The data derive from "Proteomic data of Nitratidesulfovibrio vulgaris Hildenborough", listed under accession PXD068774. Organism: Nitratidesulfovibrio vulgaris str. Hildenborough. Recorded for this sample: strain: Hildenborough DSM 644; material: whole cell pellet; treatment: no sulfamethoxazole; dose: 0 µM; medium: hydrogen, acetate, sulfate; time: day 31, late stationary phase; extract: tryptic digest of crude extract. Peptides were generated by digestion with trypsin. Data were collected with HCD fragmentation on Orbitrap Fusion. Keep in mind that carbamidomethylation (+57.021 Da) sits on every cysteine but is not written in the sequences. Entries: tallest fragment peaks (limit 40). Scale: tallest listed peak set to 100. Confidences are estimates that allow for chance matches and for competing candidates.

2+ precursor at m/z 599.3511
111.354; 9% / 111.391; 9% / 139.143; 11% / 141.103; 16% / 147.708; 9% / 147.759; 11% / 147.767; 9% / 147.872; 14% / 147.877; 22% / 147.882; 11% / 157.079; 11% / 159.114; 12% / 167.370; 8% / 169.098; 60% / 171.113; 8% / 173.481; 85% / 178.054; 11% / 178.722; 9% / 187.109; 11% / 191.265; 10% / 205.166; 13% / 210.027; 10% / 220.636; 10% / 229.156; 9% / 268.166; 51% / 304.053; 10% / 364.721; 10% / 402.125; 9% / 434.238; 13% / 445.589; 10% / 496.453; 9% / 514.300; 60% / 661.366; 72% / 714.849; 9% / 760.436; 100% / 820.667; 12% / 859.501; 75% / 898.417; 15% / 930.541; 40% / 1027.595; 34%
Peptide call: VAPAVVNITSAR, firm
Modified residues: none
Calculated monoisotopic mass: 1196.6877 Da
Explained intensity: 58%
Taxon: Nitratidesulfovibrio vulgaris
Fragment assignments: 434.238 y4; 661.366 y6; 760.436 y7; 859.501 y8; 930.541 y9; 1027.595 y10; 514.300 y10²⁺; 171.113 b2; 268.166 b3; 141.103 internal AP-CO; 169.098 internal AP